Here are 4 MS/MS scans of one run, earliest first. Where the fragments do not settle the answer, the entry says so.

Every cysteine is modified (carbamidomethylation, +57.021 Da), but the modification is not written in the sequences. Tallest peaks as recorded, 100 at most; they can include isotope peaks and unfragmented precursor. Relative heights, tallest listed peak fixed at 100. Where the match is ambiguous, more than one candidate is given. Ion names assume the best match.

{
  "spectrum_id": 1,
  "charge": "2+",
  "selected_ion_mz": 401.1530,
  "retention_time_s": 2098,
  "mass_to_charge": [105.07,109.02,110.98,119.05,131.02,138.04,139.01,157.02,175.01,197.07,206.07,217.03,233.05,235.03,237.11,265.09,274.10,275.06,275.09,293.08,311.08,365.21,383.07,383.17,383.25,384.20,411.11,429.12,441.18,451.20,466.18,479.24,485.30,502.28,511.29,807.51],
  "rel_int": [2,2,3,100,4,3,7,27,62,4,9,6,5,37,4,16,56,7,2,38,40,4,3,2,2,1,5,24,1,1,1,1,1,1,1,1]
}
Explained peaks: 466.18: b5
Putative peptide: GGS(+79.97)LAWM [30%]; or anything else [70%]

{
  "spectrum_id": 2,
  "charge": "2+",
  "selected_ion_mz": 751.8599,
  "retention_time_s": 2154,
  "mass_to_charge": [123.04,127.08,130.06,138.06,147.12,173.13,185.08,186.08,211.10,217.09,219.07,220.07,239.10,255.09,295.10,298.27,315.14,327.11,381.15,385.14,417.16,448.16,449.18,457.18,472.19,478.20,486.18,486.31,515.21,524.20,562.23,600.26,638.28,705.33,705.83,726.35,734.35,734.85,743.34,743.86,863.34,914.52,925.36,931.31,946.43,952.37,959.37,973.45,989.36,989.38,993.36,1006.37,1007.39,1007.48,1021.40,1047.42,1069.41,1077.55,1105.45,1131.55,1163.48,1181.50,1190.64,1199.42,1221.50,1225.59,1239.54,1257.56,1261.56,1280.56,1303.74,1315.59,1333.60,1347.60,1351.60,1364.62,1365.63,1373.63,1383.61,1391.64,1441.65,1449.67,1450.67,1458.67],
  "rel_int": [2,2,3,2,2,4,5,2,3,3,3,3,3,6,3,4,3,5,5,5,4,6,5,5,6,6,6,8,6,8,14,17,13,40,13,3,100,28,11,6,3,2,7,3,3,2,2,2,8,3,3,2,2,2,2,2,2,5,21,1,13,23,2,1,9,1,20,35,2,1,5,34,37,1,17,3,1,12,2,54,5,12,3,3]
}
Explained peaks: -
Putative peptide: unknown

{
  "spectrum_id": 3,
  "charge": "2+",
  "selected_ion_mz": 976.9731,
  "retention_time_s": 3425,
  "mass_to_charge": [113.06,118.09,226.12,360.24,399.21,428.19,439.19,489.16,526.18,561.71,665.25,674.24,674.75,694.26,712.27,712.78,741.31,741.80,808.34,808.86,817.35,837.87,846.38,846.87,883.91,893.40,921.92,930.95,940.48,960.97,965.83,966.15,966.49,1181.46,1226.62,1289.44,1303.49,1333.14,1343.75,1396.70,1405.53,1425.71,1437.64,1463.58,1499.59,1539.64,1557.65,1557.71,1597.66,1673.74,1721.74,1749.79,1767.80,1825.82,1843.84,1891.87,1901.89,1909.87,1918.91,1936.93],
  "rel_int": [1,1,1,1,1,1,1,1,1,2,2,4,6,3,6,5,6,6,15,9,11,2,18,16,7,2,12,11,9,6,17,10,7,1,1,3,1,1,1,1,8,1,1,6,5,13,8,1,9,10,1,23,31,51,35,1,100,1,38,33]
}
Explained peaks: -
Putative peptide: no peptide assigned

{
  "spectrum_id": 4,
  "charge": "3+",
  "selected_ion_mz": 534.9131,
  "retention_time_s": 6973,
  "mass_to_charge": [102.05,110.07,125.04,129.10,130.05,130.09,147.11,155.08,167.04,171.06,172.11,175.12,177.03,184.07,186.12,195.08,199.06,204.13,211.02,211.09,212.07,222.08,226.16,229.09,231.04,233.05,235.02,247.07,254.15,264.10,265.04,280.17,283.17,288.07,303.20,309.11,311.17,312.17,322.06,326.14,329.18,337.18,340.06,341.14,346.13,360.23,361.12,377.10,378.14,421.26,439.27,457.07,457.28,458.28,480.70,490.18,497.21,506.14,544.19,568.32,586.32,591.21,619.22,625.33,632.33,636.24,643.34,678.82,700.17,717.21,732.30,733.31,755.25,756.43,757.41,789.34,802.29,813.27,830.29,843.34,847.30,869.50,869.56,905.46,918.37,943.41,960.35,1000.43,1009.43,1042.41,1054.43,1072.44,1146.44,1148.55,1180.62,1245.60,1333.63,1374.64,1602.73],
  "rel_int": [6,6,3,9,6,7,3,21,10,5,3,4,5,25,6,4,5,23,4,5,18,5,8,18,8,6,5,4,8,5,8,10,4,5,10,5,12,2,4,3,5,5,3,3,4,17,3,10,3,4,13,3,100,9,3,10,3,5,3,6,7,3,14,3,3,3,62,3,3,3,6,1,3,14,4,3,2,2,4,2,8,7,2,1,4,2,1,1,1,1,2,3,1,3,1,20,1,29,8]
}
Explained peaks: -
Putative peptide: no peptide assigned

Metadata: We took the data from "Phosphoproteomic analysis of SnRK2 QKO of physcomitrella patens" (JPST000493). Experimental condition: organism: Physcomitrella patens. For digestion, trypsin was used. What were the spectra measured on? TripleTOF 5600.